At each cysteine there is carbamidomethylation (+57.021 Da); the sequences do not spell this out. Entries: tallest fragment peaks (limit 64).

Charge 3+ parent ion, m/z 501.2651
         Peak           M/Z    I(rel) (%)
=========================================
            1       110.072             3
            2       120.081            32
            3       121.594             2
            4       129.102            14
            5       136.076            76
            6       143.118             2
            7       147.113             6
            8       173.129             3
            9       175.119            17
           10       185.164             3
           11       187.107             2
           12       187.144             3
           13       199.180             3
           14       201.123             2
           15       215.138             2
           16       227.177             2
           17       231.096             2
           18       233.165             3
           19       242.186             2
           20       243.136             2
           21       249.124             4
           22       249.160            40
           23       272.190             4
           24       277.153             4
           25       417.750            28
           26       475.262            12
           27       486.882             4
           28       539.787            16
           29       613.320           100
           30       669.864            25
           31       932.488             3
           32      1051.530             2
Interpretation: YLFEDGSRLVFR - 99%
Theoretical neutral mass: 1500.7725 Da
Matched intensity: 83%
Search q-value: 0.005
Observed mass: 1500.773 Da
Order not shown by the fragments: G6-F11
Interpreted peaks: 175.119 [y_1] | 417.750 [y_7^2+] | 475.262 [y_8^2+] | 539.787 [y_9^2+] | 613.320 [y_10^2+] | 669.864 [y_11^2+] | 277.153 [b_2] | 932.488 [y_8-17] | 249.160 [a_2] | 120.081 [imm. F] | 136.076 [imm. Y]

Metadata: Proteins were digested with trypsin. The instrument was Q Exactive HF.